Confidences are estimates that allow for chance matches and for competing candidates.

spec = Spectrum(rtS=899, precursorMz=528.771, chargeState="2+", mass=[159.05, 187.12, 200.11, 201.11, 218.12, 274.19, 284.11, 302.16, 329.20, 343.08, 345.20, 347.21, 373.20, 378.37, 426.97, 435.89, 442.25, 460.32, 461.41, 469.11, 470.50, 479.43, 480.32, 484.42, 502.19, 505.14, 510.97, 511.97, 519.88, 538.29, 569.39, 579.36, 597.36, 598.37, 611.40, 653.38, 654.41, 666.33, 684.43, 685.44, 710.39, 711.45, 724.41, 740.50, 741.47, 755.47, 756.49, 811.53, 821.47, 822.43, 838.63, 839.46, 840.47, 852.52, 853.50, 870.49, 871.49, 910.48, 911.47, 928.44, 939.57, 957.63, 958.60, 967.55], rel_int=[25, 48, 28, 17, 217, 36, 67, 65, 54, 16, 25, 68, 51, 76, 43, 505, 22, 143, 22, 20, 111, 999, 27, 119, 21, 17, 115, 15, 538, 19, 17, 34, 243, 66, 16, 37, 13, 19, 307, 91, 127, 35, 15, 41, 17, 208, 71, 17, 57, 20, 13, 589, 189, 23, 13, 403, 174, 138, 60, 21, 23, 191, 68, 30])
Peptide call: VSDASHIEAK
Estimated probability: 50%
Alternative assignments: VSDASHLEAK (50%)
Neutral mass: 1055.527 Da
Assigned peaks for the first candidate: [(479.43, "y9++"), (839.46, "b8"), (519.88, "precursor-H2O++"), (435.89, "y8++"), (870.49, "y8"), (684.43, "y6"), (597.36, "y5 or b6"), (218.12, "y2"), (755.47, "y7"), (957.63, "y9"), (840.47, "b8 isotope"), (871.49, "y8 isotope"), (460.32, "y4"), (910.48, "b9"), (710.39, "b7"), (470.50, "y9-H2O++"), (685.44, "y6 isotope"), (378.37, "y7++"), (756.49, "y7 isotope"), (958.60, "y9 isotope"), (347.21, "y3"), (284.11, "b3-H2O"), (302.16, "b3"), (911.47, "b9 isotope"), (821.47, "b8-H2O"), (329.20, "y3-H2O"), (373.20, "b4"), (187.12, "b2"), (274.19, "a3"), (711.45, "b7 isotope"), (200.11, "y2-H2O"), (345.20, "a4"), (939.57, "y9-H2O"), (852.52, "y8-H2O"), (461.41, "y4 isotope")]

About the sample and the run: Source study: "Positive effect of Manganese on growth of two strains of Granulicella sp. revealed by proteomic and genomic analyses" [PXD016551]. Source species: Granulicella sp. Sample conditions: strain: WH15; genome: CP042596; material: cells (cytosolic protein extract); time: day 4 of growth; medium: PSYL5 medium. The protease here was trypsin. Spectra from LTQ Orbitrap Velos, fragmentation method CID. Fragments were measured at unit resolution, so match them within 0.5 m/z.